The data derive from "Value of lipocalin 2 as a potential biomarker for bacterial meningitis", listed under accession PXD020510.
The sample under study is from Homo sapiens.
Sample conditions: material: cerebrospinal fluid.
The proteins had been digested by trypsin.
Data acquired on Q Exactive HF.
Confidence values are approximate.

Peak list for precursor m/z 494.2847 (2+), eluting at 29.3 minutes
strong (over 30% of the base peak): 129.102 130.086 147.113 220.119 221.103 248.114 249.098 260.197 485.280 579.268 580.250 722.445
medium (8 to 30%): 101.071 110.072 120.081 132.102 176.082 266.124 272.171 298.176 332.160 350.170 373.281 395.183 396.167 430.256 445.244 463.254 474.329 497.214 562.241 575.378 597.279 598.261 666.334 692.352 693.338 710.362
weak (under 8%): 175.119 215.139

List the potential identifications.
QHFTTLIK (confidence 99%)

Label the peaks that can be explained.
101.07 (a1), 110.07 (imm H), 120.08 (imm F), 129.10 (y1-H2O), 130.09 (y1-NH3), 147.11 (y1), 215.14 (internal TL), 248.11 (b2-H2O), 249.10 (b2-NH3), 260.20 (y2), 266.12 (b2), 332.16 (internal FTT-H2O), 350.17 (internal FTT), 373.28 (y3), 395.18 (b3-H2O), 396.17 (b3-NH3), 430.26 (y7²⁺), 463.25 (internal FTTL), 474.33 (y4), 485.28 (p-H2O²⁺), 497.21 (b4-NH3), 575.38 (y5), 597.28 (b5-H2O), 598.26 (b5-NH3), 710.36 (b6-H2O), 722.45 (y6)

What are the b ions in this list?
b2.

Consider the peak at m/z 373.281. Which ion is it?
m/z 373.281 is due to y3, that is, the last 3 residues (LIK), charge 1+.